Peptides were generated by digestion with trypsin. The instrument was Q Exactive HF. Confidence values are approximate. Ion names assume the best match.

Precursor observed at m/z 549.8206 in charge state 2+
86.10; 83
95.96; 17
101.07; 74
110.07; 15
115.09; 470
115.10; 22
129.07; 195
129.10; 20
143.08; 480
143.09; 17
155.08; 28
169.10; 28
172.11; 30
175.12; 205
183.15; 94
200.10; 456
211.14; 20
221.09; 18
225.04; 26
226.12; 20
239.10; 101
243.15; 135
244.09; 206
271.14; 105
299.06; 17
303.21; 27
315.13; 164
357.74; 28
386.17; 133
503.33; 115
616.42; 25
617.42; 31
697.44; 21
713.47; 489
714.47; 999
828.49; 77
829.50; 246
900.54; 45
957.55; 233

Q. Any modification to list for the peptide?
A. Negative.

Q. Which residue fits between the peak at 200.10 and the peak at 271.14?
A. Observed difference: 71.04. Matching residue: alanine (A). Residue mass: 71.04.

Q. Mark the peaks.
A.
m/z 175.12: y_1 +R
m/z 303.21: y_2 +K
m/z 503.33: y_4 +SL
m/z 713.47: y_6 +PI
m/z 828.49: y_7 +D
m/z 143.08: b_2 +AA
m/z 200.10: b_3 +G
m/z 271.14: b_4 +A
m/z 386.17: b_5 +D
m/z 115.09: a_2
m/z 172.11: a_3
m/z 243.15: a_4
m/z 101.07: internal-AG-CO
m/z 129.07: internal-AG
m/z 183.15: internal-PI-CO
m/z 211.14: internal-PI
m/z 244.09: internal-GAD
m/z 315.13: internal-AGAD
m/z 86.10: imm(L/I)

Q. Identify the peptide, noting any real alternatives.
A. AAGADPISLKR
Est. probability: 99%

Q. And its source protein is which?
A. Chaperonin GroEL (groL1, A0A4Y4B5C9, Microbacterium maritypicum), residues 107 to 117 (not unique: other genes encoding it, 1).

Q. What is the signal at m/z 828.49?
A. Ion: y_7. m/z: 828.49. Corresponds to the last 7 residues (DPISLKR), charge 1+.